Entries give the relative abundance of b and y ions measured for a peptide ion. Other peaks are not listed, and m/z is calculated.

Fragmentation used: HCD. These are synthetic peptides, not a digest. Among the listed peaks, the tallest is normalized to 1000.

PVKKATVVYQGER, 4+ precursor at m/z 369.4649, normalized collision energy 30
175.119 | 394 <y1>
181.095 | 76 <y3(2+)>
197.128 | 121 <b2>
304.162 | 106 <y2>
313.205 | 15 <b6(2+)>
325.223 | 30 <b3>
361.183 | 1000 <y3>
362.739 | 318 <b7(2+)>
412.274 | 424 <b8(2+)>
453.318 | 15 <b4>
489.242 | 182 <y4>
493.805 | 61 <b9(2+)>
524.355 | 15 <b5>
625.403 | 45 <b6>
652.305 | 30 <y5>
724.472 | 121 <b7>
823.540 | 61 <b8>

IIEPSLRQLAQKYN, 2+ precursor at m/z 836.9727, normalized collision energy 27
133.061 | 70 <y1>
227.175 | 740 <b2>
296.124 | 80 <y2>
356.218 | 240 <b3>
424.219 | 360 <y3>
552.278 | 130 <y4>
623.315 | 140 <y5>
659.367 | 880 <y11(2+)>
689.414 | 130 <b12(2+)>
723.889 | 500 <y12(2+)>
770.946 | 1000 <b13(2+)>
780.431 | 210 <y13(2+)>
1050.631 | 200 <b9>
1121.668 | 290 <b10>
1249.726 | 470 <b11>
1317.727 | 310 <y11>
1446.770 | 170 <y12>

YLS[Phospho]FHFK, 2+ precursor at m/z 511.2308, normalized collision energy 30
147.113 | 420 <y1>
277.155 | 390 <b2>
294.181 | 580 <y2>
431.240 | 330 <y3>
444.153 | 80 <b3>
578.309 | 360 <y4>
745.307 | 1000 <y5>
858.391 | 50 <y6>

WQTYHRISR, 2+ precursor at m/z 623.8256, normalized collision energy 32
175.119 | 1000 <y1>
262.151 | 180 <y2>
315.145 | 480 <b2>
334.701 | 80 <y5(2+)>
375.235 | 250 <y3>
416.193 | 100 <b3>
416.233 | 100 <y6(2+)>
466.757 | 300 <y7(2+)>
493.254 | 40 <b7(2+)>
530.786 | 350 <y8(2+)>
536.770 | 110 <b8(2+)>
668.395 | 130 <y5>
716.315 | 40 <b5>
831.458 | 60 <y6>
932.506 | 280 <y7>
985.500 | 50 <b7>
1060.565 | 40 <y8>
1072.532 | 340 <b8>

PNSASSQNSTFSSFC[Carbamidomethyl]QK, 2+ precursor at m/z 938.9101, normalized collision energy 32
147.113 | 180 <y1>
212.103 | 1000 <b2>
275.171 | 320 <y2>
299.135 | 750 <b3>
370.172 | 410 <b4>
435.202 | 1000 <y3>
457.204 | 90 <b5>
544.236 | 180 <b6>
582.270 | 490 <y4>
669.302 | 510 <y5>
756.334 | 920 <y6>
786.338 | 120 <b8>
903.403 | 790 <y7>
1004.451 | 450 <y8>
1091.483 | 640 <y9>
1205.526 | 670 <y10>
1420.616 | 370 <y12>
1507.648 | 430 <y13>

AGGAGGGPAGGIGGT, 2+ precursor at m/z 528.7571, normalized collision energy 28
120.066 | 1000 <y1>
129.066 | 200 <b2>
177.087 | 700 <y2>
186.087 | 967 <b3>
234.108 | 233 <y3>
257.124 | 733 <b4>
314.146 | 367 <b5>
347.193 | 133 <y4>
371.167 | 233 <b6>
404.214 | 100 <y5>
428.189 | 267 <b7>
461.235 | 300 <y6>
525.242 | 133 <b8>
532.273 | 233 <y7>
596.279 | 367 <b9>
629.325 | 233 <y8>
653.300 | 200 <b10>
686.347 | 200 <y9>
710.322 | 867 <b11>
743.368 | 100 <y10>
800.390 | 233 <y11>
823.406 | 967 <b12>
880.427 | 400 <b13>
937.449 | 267 <b14>

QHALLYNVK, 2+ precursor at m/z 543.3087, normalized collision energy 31
147.113 | 500 <y1>
246.181 | 190 <y2>
266.125 | 190 <b2>
337.162 | 120 <b3>
360.224 | 260 <y3>
450.246 | 20 <b4>
479.279 | 390 <y8(2+)>
523.287 | 470 <y4>
563.330 | 50 <b5>
636.372 | 530 <y5>
726.393 | 30 <b6>
749.456 | 490 <y6>
820.493 | 1000 <y7>
840.436 | 60 <b7>
939.505 | 20 <b8>
957.552 | 20 <y8>